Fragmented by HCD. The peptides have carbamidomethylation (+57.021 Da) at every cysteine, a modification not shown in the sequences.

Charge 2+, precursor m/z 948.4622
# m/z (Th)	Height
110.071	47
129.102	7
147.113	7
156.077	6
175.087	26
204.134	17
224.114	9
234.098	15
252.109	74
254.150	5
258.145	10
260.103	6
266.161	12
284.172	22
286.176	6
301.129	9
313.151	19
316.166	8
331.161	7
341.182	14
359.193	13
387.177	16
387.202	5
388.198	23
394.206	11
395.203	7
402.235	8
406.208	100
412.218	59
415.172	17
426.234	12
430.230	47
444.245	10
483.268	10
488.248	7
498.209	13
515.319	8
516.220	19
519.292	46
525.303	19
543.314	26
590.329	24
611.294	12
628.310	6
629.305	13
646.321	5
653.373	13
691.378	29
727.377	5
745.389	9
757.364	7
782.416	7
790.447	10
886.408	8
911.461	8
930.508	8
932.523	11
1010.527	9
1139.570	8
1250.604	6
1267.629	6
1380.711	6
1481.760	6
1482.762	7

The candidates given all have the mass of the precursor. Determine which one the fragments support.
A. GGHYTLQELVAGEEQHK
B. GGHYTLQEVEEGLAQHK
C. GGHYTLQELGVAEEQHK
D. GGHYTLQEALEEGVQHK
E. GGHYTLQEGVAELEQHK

Option B. Matched b and y ions by option: 13 for A, 17 for B, 13 for C, 13 for D and 13 for E.

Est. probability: 99%
Peak identities: y1 147.113; y2 284.172; y4 483.268; y6 653.373; y7 782.416; y8 911.461; y9 1010.527; y10 1139.570; y11 1267.629; y12 1380.711; y13 1481.760; b3 252.109; b4 415.172; b5 516.220; b6 629.305; b7 757.364; b8 886.408; y1-H2O 129.102; y2-H2O 266.161; y3-NH3 395.203; y11-NH3 1250.604; b3-H2O 234.098; b5-H2O 498.209; b6-H2O 611.294; a3 224.114; a4 387.177; Imm-H 110.071; y13 iso1 1482.762